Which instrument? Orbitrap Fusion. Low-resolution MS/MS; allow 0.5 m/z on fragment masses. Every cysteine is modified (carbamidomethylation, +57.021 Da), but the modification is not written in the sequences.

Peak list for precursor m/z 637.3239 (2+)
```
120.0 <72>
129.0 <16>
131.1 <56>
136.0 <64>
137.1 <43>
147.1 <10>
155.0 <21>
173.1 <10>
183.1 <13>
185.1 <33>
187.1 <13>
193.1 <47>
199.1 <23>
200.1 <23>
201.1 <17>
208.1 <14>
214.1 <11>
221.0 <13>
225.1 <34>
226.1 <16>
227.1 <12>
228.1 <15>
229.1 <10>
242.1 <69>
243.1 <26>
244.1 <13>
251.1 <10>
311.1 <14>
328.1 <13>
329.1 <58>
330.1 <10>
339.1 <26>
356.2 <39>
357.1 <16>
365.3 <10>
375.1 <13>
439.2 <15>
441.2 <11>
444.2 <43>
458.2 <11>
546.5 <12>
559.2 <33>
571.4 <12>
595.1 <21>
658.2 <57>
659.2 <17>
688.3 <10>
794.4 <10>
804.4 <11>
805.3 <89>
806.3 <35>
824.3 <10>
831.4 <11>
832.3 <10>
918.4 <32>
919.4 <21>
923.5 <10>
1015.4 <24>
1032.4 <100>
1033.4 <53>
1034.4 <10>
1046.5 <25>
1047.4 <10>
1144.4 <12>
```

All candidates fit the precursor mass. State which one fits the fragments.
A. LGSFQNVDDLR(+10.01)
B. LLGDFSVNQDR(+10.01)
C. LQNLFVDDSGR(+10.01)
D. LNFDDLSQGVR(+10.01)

Option C. Totals of matched b and y ions: 1 for A, 4 for B, 10 for C and 5 for D.

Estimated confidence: 99%
Fragment annotation:
y1	185.1
y3	329.1
y4	444.2
y5	559.2
y6	658.2
y7	805.3
y8	918.4
y9	1032.4
b3	356.2
y3-18	311.1
b3-17	339.1
a2	214.1
a3	328.1
a4	441.2
b2-17 or y2-17	225.1
y2 or b2	242.1
b9-17 or y9-17	1015.4
F immonium	120.0
y6+i	659.2
y7+i	806.3
y8+i	919.4
y9+i	1033.4